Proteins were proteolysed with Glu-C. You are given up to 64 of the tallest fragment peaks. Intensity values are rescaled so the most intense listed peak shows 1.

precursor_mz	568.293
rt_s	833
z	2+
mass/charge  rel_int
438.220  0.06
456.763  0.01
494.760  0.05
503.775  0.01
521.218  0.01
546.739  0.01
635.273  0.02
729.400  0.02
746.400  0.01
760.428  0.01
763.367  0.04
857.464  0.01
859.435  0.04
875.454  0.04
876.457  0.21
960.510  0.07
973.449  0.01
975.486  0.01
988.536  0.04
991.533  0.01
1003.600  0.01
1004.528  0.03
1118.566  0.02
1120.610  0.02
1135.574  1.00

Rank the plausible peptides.
MKLKMQDLE
Confidence: confident, 99%

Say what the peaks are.
876.457 y7+, 438.220 b7++, 494.760 b8++, 763.367 y6+, 875.454 b7+, 859.435 y7-NH3+, 988.536 b8+, 1004.528 y8+, 635.273 y5+, 760.428 b6+

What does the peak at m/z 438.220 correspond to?
m/z 438.220 is due to b7++, that is, the first 7 residues (MKLKMQD), charge 2+.

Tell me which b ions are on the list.
b6, b7 and b8.